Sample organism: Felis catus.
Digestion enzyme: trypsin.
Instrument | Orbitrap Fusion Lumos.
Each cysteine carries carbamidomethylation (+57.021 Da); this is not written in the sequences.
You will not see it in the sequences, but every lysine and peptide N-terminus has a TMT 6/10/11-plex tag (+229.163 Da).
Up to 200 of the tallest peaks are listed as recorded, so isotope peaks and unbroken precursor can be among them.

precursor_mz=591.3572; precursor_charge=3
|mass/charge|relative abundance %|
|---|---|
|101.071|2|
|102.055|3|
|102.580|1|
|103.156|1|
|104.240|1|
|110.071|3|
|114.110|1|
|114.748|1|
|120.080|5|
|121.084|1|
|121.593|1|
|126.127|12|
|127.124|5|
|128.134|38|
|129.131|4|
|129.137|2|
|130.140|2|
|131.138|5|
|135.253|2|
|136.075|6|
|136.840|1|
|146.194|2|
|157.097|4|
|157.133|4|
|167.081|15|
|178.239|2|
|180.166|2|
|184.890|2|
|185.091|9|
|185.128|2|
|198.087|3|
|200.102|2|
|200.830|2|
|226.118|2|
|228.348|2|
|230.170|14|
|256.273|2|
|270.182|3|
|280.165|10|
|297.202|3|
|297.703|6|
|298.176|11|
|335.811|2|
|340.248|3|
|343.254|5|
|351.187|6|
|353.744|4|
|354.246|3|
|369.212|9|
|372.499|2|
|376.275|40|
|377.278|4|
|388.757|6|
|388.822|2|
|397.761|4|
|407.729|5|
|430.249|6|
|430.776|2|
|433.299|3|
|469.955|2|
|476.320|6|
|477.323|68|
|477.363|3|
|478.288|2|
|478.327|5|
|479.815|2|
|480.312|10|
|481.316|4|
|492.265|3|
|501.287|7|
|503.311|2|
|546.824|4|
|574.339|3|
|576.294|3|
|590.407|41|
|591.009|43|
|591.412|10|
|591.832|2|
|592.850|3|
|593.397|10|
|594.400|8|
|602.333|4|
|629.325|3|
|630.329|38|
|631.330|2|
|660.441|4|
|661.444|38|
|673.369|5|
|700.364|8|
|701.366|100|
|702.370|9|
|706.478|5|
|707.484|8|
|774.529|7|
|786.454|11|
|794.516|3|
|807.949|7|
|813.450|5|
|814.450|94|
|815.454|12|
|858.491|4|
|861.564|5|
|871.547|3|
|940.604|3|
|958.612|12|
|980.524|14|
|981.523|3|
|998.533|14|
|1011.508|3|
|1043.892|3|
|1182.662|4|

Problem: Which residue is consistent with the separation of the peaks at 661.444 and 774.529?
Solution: For a gap of 113.085, the match is leucine or isoleucine (L/I), with residue mass 113.084.

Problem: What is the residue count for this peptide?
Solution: It contains 13 residues.

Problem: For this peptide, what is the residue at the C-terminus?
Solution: Lysine, K.

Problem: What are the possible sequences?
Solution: AEAEALPSLAITK
Conf.: 0.99

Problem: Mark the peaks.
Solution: 701.37: b5+, 814.45: b6+, 477.32: y2+, 376.28: y1+, 630.33: b4+, 128.13: reporter ion, 661.44: y4+, 167.08: internal-PS-H2O, 230.17: whole tag, 980.52: b8-H2O+, 998.53: b8+, 126.13: reporter ion, 815.45: b6+ M+1, 958.61: y7+, 298.18: internal-LPS, 786.45: a6+, 280.17: internal-LPS-H2O, 185.09: internal-PS, 369.21: internal-ALPS, 702.37: b5+ M+1, 774.53: y5+, 501.29: b3+, 430.25: b2+, 131.14: reporter ion, 127.12: reporter ion, 673.37: a5+, 478.33: y2+ M+1, 861.56: y6+, 129.13: reporter ion, 157.13: internal-AL-CO, 157.10: internal-PS-CO, 1182.66: b10+, 377.28: y1+ M+1, 602.33: a4+, 981.52: b8-H2O+ M+1, 940.60: y7-H2O+, 102.06: imm(E), 129.14: reporter ion, 631.33: b4+ M+1, 185.13: internal-AL, 130.14: reporter ion